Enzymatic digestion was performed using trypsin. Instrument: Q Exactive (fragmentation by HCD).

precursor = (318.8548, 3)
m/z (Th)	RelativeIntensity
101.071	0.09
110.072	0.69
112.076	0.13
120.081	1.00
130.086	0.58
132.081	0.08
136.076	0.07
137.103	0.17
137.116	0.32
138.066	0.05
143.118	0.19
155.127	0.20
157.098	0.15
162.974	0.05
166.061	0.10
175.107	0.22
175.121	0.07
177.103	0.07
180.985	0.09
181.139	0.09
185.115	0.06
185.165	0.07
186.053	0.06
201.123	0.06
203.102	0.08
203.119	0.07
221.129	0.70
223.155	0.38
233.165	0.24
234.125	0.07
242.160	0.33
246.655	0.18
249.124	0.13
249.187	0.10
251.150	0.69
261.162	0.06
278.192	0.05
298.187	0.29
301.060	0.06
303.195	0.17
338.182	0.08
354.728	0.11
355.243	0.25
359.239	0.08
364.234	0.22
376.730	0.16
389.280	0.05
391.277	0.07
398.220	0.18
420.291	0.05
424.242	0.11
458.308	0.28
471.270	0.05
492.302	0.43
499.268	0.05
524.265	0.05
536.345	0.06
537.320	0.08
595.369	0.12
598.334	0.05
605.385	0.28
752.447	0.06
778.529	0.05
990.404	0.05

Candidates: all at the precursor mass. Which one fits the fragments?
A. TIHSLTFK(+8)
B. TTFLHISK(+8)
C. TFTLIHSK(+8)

B = TTFLHISK(+8).

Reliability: 0.99
Interpreted peaks: 120.08 [imm(F)] | 110.07 [imm(H)] | 492.30 [y4] | 242.16 [y2] | 137.12 [y1-H2O] | 605.39 [y5] | 355.24 [y3] | 175.11 [a2] | 364.23 [internal LHI] | 155.13 [y1] | 398.22 [internal FLH] | 246.66 [y4++] | 303.20 [y5++] | 376.73 [y6++] | 338.18 [internal HIS] | 203.10 [b2] | 752.45 [y6] | 499.27 [internal TFLH]